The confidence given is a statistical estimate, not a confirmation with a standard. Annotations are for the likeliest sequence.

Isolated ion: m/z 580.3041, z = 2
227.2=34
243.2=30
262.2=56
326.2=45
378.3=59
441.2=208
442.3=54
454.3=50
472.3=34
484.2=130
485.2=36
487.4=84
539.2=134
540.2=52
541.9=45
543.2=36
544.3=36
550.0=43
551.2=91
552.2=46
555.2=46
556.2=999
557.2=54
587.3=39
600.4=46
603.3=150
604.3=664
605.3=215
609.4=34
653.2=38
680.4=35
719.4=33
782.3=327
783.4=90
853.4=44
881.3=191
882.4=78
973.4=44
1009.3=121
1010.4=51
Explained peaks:
378.3,y3 +VQK(+4)
604.3,y5 +PE
719.4,y6 +D
326.2,b2 +R(+6)Y
441.2,b3 +D
556.2,b4 +D
653.2,b5 +P
782.3,b6 +E
881.3,b7 +V
1009.3,b8 +Q
262.2,y2-NH3
587.3,y5-NH3
539.2,b4-NH3
853.4,a7
442.3,b3 isotope
540.2,b4-NH3 isotope
557.2,b4 isotope
605.3,y5 isotope
783.4,b6 isotope
882.4,b7 isotope
1010.4,b8 isotope
Top hit: R(+6)YDDPEVQK(+4) (confident)
Modified residues: a heavy SILAC label on R1 and a SILAC label on K9 | Molecular formula: C43[13C]6H72[2H]4N14O18 | Calculated mass: 1158.5914 Da | Precursor error: +1.9 ppm | Explained intensity: 77% | Cleavages seen: 7 of 8 | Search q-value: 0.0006 | Protein's organism: Homo sapiens | Measured neutral mass: 1158.594 Da

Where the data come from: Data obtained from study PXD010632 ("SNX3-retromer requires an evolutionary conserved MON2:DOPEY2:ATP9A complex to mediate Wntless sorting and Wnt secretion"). The material is from Homo sapiens. Recorded for this sample: strain: RPE-1; material: cell lysate; extract: GFP nanotrap immunoprecipitation; silac channels: GFP (light), GFP-SNX3 (medium), GFP-SNX12 (heavy). Protease for the digest: trypsin. The instrument was LTQ Orbitrap Velos, and the fragmentation method was CID. MS2 resolution: low (0.5 m/z tolerance).